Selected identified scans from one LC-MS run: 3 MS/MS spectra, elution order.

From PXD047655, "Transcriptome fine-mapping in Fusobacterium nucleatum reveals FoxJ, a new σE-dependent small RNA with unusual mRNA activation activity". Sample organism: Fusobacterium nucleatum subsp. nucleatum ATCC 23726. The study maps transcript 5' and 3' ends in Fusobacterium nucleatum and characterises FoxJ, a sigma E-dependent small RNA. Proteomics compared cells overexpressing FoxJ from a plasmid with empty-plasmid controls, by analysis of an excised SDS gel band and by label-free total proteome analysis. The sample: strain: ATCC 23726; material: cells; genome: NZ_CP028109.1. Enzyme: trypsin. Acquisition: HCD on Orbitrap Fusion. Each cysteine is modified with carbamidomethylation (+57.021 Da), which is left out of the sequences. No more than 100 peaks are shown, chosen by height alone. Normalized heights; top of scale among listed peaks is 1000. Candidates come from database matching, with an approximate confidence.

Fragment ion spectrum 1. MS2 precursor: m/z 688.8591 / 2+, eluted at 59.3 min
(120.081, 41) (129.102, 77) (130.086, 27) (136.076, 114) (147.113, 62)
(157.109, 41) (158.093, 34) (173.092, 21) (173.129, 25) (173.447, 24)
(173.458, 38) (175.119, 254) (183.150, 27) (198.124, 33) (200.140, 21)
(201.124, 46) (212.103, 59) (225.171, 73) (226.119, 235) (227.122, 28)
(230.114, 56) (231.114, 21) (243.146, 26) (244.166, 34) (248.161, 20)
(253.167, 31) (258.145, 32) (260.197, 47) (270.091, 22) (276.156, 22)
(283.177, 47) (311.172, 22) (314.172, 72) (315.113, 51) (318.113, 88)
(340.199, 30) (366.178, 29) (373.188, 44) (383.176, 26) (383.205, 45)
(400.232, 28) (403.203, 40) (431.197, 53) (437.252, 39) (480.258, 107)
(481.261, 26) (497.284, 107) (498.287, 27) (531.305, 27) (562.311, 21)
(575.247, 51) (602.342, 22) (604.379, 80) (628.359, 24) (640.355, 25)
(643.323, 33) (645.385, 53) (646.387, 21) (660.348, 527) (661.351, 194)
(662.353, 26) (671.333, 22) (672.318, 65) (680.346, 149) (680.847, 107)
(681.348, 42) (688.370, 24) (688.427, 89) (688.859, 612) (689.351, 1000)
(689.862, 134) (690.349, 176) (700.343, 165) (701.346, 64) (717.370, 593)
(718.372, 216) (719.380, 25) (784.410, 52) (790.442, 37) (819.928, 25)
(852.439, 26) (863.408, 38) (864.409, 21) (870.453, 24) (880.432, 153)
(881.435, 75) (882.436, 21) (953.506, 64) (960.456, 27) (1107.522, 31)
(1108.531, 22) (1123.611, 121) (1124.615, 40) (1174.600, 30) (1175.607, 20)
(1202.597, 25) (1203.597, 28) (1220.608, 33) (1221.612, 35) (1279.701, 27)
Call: RLFNADYPPQR (very high, 99%)
Modifications: none
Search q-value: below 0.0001
Protein's organism: Fusobacterium nucleatum
Fragment assignments: 120.081 -> imm(F) | 136.076 -> imm(Y) | 157.109 -> y1-H2O | 158.093 -> y1-NH3 | 175.119 -> y1 | 198.124 -> int. PQ-CO | 226.119 -> int. PQ | 227.122 -> int. PQ isotope | 253.167 -> b2-NH3 | 383.205 -> y3-NH3 | 400.232 -> y3 | 480.258 -> y4-NH3 | 481.261 -> y4-NH3 isotope | 497.284 -> y4 | 498.287 -> y4 isotope | 531.305 -> b4 | 602.342 -> b5 | 643.323 -> y5-NH3 | 660.348 -> y5 | 661.351 -> y5 isotope | 662.353 -> y5 2nd isotope | 680.346 -> precursor-NH3++ | 680.847 -> precursor-NH3++ isotope | 681.348 -> precursor-NH3++ 2nd isotope | 688.859 -> precursor++ | 700.343 -> b6-NH3 | 701.346 -> b6-NH3 isotope | 717.370 -> b6 | 718.372 -> b6 isotope | 719.380 -> b6 2nd isotope | 852.439 -> a7 | 863.408 -> b7-NH3 | 864.409 -> b7-NH3 isotope | 880.432 -> b7 | 881.435 -> b7 isotope | 882.436 -> b7 2nd isotope | 960.456 -> y8 | 1107.522 -> y9 | 1108.531 -> y9 isotope | 1174.600 -> a10 | 1175.607 -> a10 isotope | 1202.597 -> b10 | 1203.597 -> b10 isotope | 1220.608 -> y10 | 1221.612 -> y10 isotope

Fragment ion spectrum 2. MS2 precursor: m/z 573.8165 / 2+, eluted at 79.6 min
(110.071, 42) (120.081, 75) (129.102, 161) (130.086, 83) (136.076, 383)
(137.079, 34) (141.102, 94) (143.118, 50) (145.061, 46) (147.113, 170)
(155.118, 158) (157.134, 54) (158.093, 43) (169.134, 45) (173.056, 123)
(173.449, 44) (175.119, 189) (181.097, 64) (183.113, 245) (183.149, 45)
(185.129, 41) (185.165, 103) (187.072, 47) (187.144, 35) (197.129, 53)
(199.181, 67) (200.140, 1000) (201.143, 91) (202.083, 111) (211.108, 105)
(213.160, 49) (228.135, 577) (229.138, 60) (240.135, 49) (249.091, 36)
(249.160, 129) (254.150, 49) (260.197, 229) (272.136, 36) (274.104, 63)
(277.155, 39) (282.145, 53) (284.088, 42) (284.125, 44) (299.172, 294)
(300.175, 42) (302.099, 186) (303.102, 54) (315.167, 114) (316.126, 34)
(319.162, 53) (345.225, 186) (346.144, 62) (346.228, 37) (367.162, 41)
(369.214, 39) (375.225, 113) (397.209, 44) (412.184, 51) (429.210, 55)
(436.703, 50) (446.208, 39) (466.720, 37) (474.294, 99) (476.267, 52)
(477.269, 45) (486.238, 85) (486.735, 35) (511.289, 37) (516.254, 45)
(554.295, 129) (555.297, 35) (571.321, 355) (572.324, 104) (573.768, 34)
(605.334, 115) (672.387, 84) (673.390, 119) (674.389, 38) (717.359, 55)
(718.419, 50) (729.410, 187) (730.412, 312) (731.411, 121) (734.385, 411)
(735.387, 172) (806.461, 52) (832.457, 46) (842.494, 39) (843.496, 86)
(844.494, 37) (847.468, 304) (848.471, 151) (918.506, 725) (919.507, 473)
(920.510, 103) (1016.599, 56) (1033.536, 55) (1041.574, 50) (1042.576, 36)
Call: INSNLMVDLK (high, 90%)
Modifications: none
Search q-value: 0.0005
Protein's organism: Fusobacterium nucleatum
Fragment assignments: 129.102 -> y1-H2O | 130.086 -> y1-NH3 | 147.113 -> y1 | 200.140 -> a2 | 201.143 -> a2 isotope | 211.108 -> b2-NH3 | 228.135 -> b2 | 229.138 -> b2 isotope | 260.197 -> y2 | 315.167 -> b3 | 316.126 -> int. NSN | 346.144 -> int. MVD | 375.225 -> y3 | 412.184 -> b4-NH3 | 429.210 -> b4 | 446.208 -> int. SNLM | 474.294 -> y4 | 605.334 -> y5 | 718.419 -> y6 | 832.457 -> y7 | 1033.536 -> y9
Looks chimeric with: NIAIYPEGLR [z=2] - 175.119 -> y1 | 299.172 -> b3 | 345.225 -> y3 | 571.321 -> y5 | 734.385 -> y6 | 847.468 -> y7 | 918.506 -> y8

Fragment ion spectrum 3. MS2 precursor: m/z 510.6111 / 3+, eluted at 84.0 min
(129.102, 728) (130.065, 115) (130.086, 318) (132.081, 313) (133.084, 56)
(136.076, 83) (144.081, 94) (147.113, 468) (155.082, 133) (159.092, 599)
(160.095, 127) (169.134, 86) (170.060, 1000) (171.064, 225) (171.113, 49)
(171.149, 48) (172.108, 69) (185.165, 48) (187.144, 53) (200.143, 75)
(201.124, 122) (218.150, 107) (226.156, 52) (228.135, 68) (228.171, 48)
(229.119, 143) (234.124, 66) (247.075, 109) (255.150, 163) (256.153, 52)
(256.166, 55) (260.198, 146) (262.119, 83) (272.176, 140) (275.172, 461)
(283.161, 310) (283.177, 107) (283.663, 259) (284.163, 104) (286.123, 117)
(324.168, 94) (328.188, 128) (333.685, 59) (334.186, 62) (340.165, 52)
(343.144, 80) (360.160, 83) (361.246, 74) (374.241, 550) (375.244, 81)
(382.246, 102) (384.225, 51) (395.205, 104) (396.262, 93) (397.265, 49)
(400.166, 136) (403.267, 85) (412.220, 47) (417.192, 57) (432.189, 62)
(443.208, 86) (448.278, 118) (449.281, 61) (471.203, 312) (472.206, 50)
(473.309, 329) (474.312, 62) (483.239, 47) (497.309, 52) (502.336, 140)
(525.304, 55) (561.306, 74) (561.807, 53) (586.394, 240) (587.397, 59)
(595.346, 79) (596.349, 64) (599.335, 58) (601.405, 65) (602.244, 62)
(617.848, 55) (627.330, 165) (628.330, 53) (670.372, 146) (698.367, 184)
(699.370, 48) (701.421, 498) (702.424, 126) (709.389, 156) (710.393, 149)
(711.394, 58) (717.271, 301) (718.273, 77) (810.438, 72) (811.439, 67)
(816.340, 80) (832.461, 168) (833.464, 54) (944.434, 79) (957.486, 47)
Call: KVPGMGGAMDLVVGAK (very high, 99%)
Modifications: none
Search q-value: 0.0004
Protein's organism: Fusobacterium nucleatum
Fragment assignments: 129.102 -> y1-H2O | 130.086 -> y1-NH3 | 147.113 -> y1 | 201.124 -> y2-NH3 | 218.150 -> y2 | 228.135 -> int. VGA | 228.171 -> b2 | 256.166 -> int. VVG | 275.172 -> y3 | 286.123 -> int. PGM | 328.188 -> int. DLV | 343.144 -> int. PGMG | 360.160 -> int. MDL | 374.241 -> y4 | 375.244 -> y4 isotope | 382.246 -> b4 | 400.166 -> int. PGMGG | 471.203 -> int. PGMGGA | 472.206 -> int. PGMGGA isotope | 473.309 -> y5 | 474.312 -> y5 isotope | 586.394 -> y6 | 587.397 -> y6 isotope | 599.335 -> a7 | 627.330 -> b7 | 628.330 -> b7 isotope | 670.372 -> a8 | 698.367 -> b8 | 699.370 -> b8 isotope | 701.421 -> y7 | 702.424 -> y7 isotope | 832.461 -> y8 | 833.464 -> y8 isotope | 944.434 -> b10